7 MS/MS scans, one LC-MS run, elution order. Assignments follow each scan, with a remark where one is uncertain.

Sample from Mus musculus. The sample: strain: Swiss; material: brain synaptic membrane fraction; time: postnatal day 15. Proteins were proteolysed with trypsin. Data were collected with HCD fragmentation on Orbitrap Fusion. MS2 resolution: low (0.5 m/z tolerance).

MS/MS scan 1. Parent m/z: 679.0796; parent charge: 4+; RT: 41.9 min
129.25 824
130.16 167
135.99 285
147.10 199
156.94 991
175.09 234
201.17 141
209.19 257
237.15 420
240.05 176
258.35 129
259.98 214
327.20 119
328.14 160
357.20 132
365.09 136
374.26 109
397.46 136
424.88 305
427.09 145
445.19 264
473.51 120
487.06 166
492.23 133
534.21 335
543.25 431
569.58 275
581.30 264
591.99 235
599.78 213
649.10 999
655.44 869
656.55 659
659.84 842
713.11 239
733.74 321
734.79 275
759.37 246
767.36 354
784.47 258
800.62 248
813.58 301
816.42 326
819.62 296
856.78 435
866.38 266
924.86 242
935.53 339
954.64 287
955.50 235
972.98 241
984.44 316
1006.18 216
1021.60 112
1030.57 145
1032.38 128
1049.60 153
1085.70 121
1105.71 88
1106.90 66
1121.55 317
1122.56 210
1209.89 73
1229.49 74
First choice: KQYGSNEGHFNNGGHMADIPLANLK as its M+1 isotope - 0.98
Chemical formula: C117H178N36O37S | Intensity explained: 35% | Protein's organism: Mus musculus | Order not shown by the fragments: K1-Q2, Y3-G8, F10-H15, A17-D18, P20-L21
Peak identities: 649.10 = b18 3+; 655.44 = y6; 129.25 = b2 2+ or y1-H2O; 856.78 = y16 2+; 543.25 = y10 2+ or b15 3+; 984.44 = b9-NH3; 819.62 = y23 3+; 954.64 = y9; 135.99 = immonium Y; 445.19 = y4; 924.86 = y17 2+; 972.98 = b18 2+; 259.98 = y2; 147.10 = y1; 357.20 = y3-NH3; 1085.70 = y10; 374.26 = y3

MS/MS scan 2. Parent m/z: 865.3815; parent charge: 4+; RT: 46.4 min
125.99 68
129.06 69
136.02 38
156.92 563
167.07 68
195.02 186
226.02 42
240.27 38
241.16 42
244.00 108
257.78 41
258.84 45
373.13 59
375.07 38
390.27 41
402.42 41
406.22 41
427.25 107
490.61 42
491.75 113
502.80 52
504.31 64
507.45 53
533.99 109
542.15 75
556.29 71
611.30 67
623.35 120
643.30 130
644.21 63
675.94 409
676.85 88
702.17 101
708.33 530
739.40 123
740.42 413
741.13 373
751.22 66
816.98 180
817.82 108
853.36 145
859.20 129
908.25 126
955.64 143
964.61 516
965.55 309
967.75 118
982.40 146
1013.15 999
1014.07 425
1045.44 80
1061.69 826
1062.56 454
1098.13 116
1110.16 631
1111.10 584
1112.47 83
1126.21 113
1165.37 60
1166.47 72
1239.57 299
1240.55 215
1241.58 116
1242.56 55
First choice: GHPNYGLNEEQPPPPPYSDQACGEEQPVRHD as its M+1 isotope - 0.85
Chemical formula: C148H213N43O52S | Intensity explained: 51% | Protein's organism: Mus musculus | Order not shown by the fragments: G1-H2, P3-N4, Y5-L7, P15-D19, A21-C22, G23-Q26, P27-D31
Peak identities: 1013.15 = y18 2+; 1061.69 = y19 2+; 1110.16 = y20 2+; 964.61 = y17 2+; 740.42 = y20 3+; 675.94 = y18 3+; 1239.57 = b11; 1240.55 = y11; 195.02 = b2; 982.40 = b9; 853.36 = b8; 955.64 = y17-H2O 2+; 643.30 = y17 3+; 739.40 = b7; 623.35 = y5; 1241.58 = y11 13C; 491.75 = b9 2+; 533.99 = y9 2+; 427.25 = y3 or b8 2+; 1045.44 = b19 2+; 556.29 = b10 2+; 167.07 = a2; 406.22 = b4; 136.02 = immonium Y

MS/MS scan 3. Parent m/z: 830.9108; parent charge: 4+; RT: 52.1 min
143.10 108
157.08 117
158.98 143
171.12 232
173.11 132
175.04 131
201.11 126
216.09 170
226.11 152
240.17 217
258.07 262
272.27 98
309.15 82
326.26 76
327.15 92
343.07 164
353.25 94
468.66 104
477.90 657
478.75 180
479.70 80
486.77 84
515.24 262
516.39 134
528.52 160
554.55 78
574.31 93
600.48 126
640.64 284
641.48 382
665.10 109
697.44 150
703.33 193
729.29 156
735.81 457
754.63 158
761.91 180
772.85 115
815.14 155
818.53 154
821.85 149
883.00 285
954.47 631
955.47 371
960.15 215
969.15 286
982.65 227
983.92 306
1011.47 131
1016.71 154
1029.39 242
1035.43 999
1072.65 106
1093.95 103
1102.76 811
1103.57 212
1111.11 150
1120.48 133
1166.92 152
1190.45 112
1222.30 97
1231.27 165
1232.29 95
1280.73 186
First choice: VASLACEGEQQPDTRPEDLPGATPQTLPKDR as its M+1 isotope - 0.95
Chemical formula: C139H227N41O51S | Intensity explained: 42% | Protein's organism: Mus musculus | Order not shown by the fragments: V1-A2, A5-E7, G8-Q11, P12-L19, P20-T23, P24-Q25, T26-L27, P28-D30
Peak identities: 1102.76 = y20 2+; 477.90 = y8 2+; 954.47 = y8; 735.81 = y20 3+; 955.47 = y8 13C; 983.92 = y27 3+; 883.00 = y24 3+; 258.07 = b3; 515.24 = y4; 171.12 = b2; 240.17 = b3-H2O; 703.33 = a8 or y19 3+; 1280.73 = y12; 729.29 = y6; 175.04 = y1; 157.08 = y1-H2O; 143.10 = a2; 353.25 = b4-H2O

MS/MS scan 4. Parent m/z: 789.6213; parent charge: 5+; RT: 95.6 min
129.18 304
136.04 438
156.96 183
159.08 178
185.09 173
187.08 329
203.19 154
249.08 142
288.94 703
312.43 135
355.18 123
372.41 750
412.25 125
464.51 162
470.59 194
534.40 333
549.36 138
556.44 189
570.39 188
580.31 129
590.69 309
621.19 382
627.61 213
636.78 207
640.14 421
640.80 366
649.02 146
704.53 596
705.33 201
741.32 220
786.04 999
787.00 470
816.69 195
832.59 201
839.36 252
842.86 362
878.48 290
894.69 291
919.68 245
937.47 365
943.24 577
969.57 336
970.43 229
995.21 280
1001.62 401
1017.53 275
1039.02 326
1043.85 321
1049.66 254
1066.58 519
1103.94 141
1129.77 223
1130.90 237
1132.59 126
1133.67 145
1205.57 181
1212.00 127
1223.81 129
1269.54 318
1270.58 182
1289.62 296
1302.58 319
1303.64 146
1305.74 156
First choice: SYRPGQHIQLVQYLATVCPLTSALGLQTAEDAKLEK as its M+2 isotope - 0.75 or SYRPGQHIQLVQ[Deamidated]YLATVCPLTSALGLQTAEDAKLEK as its M+1 isotope - 0.10
Peak identities (first sequence): 704.53 = b12 2+; 943.24 = y18 2+; 136.04 = immonium Y; 640.80 = b11 2+; 534.40 = b9 2+; 1043.85 = y20 2+; 1302.58 = y12; 590.69 = b10 2+; 129.18 = y1-H2O; 894.69 = y17 2+; 1049.66 = b9-H2O; 832.59 = y7; 470.59 = b8 2+; 570.39 = y5-H2O; 1303.64 = y12 13C; 1132.59 = y10

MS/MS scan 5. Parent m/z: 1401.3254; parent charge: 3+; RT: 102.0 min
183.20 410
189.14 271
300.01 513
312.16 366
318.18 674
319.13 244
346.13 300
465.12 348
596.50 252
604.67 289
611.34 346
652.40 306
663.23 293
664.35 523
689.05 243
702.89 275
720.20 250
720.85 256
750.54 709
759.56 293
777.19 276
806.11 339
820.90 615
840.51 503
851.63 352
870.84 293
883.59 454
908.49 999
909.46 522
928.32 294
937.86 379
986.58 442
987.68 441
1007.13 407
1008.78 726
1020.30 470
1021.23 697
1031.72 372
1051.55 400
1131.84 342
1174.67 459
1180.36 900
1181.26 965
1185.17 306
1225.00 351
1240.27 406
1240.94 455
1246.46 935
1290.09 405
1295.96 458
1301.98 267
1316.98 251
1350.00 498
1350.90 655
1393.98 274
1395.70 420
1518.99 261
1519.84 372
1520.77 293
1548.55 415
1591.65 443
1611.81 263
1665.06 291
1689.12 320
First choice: TSEFPTPLFSGPLEPVACGSVISEGSPLTEQEESSPSHDR as its M+1 isotope - 0.90
Chemical formula: C181H278N46O67S | Intensity explained: 24% | Protein's organism: Mus musculus | Order not shown by the fragments: T1-S2, P5-T6, P7-L8, S10-G11, P12-E14, P15-I22, S23-S26, P27-S35, P36-R40
Peak identities: 1246.46 = y36 3+; 1180.36 = y34 3+; 318.18 = b3; 1350.00 = y26 2+; 1295.96 = b26 2+; 1591.65 = y31 2+; 986.58 = y18 2+; 465.12 = b4; 611.34 = y5; 663.23 = b6; 1665.06 = y32 2+; 189.14 = b2; 1611.81 = y14; 1518.99 = y29 2+

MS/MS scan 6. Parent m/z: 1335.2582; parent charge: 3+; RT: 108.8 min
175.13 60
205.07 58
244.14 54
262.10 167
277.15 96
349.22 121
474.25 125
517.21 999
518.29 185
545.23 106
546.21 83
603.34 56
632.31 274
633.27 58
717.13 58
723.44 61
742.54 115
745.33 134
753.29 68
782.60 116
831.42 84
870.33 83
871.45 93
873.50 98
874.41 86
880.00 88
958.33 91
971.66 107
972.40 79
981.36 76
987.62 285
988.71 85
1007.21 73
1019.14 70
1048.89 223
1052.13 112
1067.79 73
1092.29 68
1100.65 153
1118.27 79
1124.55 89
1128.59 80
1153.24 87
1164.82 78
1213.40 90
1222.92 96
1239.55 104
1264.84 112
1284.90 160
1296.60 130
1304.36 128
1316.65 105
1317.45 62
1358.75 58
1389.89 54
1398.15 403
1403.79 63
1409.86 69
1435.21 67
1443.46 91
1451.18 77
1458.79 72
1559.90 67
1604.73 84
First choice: GFLRAPSS[Phospho]DLDTDAEGDDFELLDQSELNQLDPASSR - 0.50 or GFLRAPS[Phospho]SDLDTDAEGDDFELLDQSELNQLDPASSR - 0.40
Protein's organism: Mus musculus
Peak identities (first sequence): 517.21 = y5; 987.62 = y9; 632.31 = y6; 518.29 = y5 13C; 262.10 = y2; 1100.65 = y10; 745.33 = y7; 474.25 = b4; 349.22 = y3; 545.23 = b5; 1316.65 = y12; 1239.55 = b11 or y22 2+; 873.50 = y8; 1222.92 = b22 2+; 958.33 = y17 2+; 1124.55 = b10; 988.71 = y9 13C; 1559.90 = y14; 1403.79 = b26-H3PO4 2+; 175.13 = y1; 205.07 = b2; 633.27 = y6 13C; 244.14 = y2-H2O

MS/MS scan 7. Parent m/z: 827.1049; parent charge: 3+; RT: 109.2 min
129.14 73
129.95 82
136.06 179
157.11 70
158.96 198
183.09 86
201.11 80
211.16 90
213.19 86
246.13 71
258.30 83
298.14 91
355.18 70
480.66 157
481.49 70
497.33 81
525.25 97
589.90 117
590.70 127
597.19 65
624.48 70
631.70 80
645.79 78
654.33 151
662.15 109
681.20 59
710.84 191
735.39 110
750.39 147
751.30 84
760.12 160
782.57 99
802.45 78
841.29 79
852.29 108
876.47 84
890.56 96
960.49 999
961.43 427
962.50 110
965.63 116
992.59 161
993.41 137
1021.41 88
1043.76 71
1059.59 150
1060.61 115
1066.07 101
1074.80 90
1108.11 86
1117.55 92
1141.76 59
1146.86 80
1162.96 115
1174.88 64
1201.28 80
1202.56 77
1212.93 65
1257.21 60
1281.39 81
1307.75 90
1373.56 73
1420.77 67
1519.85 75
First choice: GVRPDPLQQ[Deamidated]WELVPIEVFEAR - 0.50 or GVRPDPLQ[Deamidated]QWELVPIEVFEAR - 0.50
Protein's organism: Mus musculus
Peak identities (first sequence): 960.49 = y8; 961.43 = y8 13C; 158.96 = immonium W; 710.84 = b12 2+; 992.59 = b9; 480.66 = y8 2+; 654.33 = b11 2+; 1059.59 = y9; 750.39 = y6; 589.90 = b10 2+; 1060.61 = y9 13C; 735.39 = b7; 525.25 = b5; 1117.55 = b19 2+; 1307.75 = b11; 751.30 = y6 13C; 1202.56 = y20-H2O 2+; 1519.85 = b13; 129.14 = a2; 246.13 = y2; 1420.77 = b12